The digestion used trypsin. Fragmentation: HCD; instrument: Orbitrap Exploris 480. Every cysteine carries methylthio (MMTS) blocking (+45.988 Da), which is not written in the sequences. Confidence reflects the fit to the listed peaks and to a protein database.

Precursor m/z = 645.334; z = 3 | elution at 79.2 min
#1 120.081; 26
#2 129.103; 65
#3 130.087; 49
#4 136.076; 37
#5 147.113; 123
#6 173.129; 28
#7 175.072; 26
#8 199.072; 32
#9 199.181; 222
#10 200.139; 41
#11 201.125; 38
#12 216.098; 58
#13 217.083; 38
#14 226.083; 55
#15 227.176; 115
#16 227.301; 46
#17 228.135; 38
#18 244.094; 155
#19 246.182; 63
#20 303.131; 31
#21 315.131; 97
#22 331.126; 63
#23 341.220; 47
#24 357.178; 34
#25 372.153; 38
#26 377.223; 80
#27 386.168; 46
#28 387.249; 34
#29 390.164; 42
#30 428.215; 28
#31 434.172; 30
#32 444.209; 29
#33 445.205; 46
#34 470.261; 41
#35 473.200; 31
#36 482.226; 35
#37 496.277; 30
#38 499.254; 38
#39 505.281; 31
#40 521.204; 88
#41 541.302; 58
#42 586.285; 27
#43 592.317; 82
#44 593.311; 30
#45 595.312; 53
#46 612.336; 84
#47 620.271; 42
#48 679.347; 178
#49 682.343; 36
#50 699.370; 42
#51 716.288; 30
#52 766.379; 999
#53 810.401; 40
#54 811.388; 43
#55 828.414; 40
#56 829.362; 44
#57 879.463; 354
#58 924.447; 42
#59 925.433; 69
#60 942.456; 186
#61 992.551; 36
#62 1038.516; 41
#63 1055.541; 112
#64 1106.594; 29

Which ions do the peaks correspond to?
y1 +K	147.113
y2 +V	246.182
y3 +M	377.223
y4 +Q	505.281
y5 +S	592.317
y6 +S	679.347
y7 +S	766.379
y8 +I	879.463
y9 +L	992.551
y10 +N	1106.594
b2 +LL	227.176
b3 +N	341.220
b4 +E	470.261
b5 +A	541.302
b6 +A	612.336
b7 +S	699.370
b8 +E	828.414
b9 +N	942.456
b10 +L	1055.541
y1-H2O	129.103
y1-NH3	130.087
b6-NH3	595.312
b7-NH3	682.343
b8-H2O	810.401
b8-NH3	811.388
b9-H2O	924.447
b9-NH3	925.433
b10-NH3	1038.516
a2	199.181
int IS-CO	173.129
int SS	175.072
int SE-H2O	199.072
int LN-CO	200.139
int IS	201.125
int SQ	216.098
int SE	217.083
int NE-H2O	226.083
int LN	228.135
int NE	244.094
int SSQ	303.131
int NEA	315.131
int SEN	331.126
int LNE	357.178
int NEAA	386.168
int SSSQ	390.164
int LNEA	428.215
int SSQM	434.172
int SENL	444.209

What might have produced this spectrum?
LLNEAASENLISSSQMVK
Conf.: very strong

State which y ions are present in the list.
y1, y2, y3, y4, y5, y6, y7, y8, y9 and y10.